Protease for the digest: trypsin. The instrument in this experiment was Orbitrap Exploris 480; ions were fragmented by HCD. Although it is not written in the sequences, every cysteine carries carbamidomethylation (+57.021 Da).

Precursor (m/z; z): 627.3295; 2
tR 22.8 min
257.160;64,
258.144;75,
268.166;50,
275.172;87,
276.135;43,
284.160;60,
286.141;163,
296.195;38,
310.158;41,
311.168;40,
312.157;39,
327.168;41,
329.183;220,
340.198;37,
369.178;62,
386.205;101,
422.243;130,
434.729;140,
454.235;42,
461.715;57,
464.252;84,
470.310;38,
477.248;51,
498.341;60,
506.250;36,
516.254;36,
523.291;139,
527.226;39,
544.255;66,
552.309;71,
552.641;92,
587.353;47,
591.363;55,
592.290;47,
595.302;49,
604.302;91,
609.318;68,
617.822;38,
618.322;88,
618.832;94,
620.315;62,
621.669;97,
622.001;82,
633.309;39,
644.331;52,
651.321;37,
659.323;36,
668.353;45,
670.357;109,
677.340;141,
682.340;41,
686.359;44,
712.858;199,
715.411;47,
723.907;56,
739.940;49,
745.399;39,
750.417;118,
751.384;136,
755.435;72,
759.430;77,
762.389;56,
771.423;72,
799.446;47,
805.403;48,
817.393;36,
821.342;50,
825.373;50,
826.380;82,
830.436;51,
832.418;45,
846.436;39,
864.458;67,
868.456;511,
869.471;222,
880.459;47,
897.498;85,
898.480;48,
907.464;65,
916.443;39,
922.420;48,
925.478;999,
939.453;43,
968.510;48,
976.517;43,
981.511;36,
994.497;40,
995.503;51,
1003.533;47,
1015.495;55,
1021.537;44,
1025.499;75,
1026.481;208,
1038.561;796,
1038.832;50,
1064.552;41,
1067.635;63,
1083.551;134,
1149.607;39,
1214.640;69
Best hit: AVDAFYALQQK (90%)
Modified residues: none | Formula: C58H88N14O17 | Monoisotopic mass: 1252.6452 Da | Matched intensity: 10% | Bond coverage: 5 of 10 | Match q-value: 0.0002
Fragment ions: y2-H2O+ = 257.160, a3+ = 258.144, y2+ = 275.172, b3+ = 286.141, y3-NH3+ = 386.205, y5+ = 587.353, precursor-H2O++ = 618.322, y6+ = 750.417, y7-NH3+ = 880.459, y9+ = 1083.551